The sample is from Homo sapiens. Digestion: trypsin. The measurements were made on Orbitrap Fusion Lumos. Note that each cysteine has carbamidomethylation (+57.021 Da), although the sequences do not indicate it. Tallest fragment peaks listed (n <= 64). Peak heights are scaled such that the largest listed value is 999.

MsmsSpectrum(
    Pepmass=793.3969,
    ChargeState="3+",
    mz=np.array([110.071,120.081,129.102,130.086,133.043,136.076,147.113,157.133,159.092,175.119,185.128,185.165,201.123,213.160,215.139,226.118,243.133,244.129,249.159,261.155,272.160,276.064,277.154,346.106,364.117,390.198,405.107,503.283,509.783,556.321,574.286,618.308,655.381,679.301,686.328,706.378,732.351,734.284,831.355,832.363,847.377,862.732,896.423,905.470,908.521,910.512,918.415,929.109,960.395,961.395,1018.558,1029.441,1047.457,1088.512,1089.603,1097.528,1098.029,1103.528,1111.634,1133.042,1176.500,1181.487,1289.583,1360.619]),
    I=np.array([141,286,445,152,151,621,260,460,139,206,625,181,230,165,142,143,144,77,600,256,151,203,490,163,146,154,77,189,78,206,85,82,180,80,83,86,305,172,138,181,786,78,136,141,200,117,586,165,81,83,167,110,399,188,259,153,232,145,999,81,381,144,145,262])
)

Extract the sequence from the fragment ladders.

Taking the precursor at m/z 793.3969 with its charge of 3+, we get a neutral mass of 2377.169 Da.

For the y series, read from the C-terminus and start from water plus a proton (19.018):
y1 147.113: +128.095 = K
y2 261.155: +114.042 = N
y3 390.198: +129.043 = E
y4 503.283: +113.085 = L/I
y5 618.308: +115.025 = D
y6 732.351: +114.043 = N
y7 847.377: +115.026 = possibly D
y8 918.415: +71.038 = A
y9 1047.457: +129.042 = E
y10 1176.500: +129.043 = E
y11 1289.583: +113.083 = L/I
y12 1360.619: +71.036 = A
The gap from the last y ion to the whole peptide (MH+) is 1017.56, which corresponds to a gap, left open

b series from the N-terminal end, starting value H+ (1.007):
b2 185.128: +184.121 = a gap (could be A + L/I, in either order)
b3 272.160: +87.032 = S
b? 1018.558: +746.398 = a gap, left open

These singly charged ions give only part of the sequence: [184.121]S[746.398]ALEEA[115.026]NDLENK. L is written for L/I.

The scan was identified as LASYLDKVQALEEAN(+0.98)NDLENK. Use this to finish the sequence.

Gap 184.121 -> LA (184.121)
Gap 746.398 -> YLDKVQ (746.396)
Gap 115.026 -> N(+0.98) (115.027)
Its calculated mass is 2377.165 Da, and the precursor gives 2377.169.

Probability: 95%
Assignments:
- 129.102: y1-H2O
- 130.086: y1-NH3
- 136.076: imm. Y
- 147.113: y1
- 157.133: a2
- 185.128: b2
- 215.139: int LE-CO
- 243.133: int LE
- 244.129: y2-NH3
- 249.159: int YL-CO
- 261.155: y2
- 272.160: b3
- 277.154: int YL
- 390.198: y3
- 503.283: y4
- 509.783: b9(2+)
- 618.308: y5
- 732.351: y6
- 847.377: y7
- 918.415: y8
- 1018.558: b9
- 1029.441: y9-H2O
- 1047.457: y9
- 1088.512: y19-H2O(2+)
- 1097.528: y19(2+)
- 1098.029: y19(2+)+i
- 1133.042: y20(2+)
- 1176.500: y10
- 1289.583: y11
- 1360.619: y12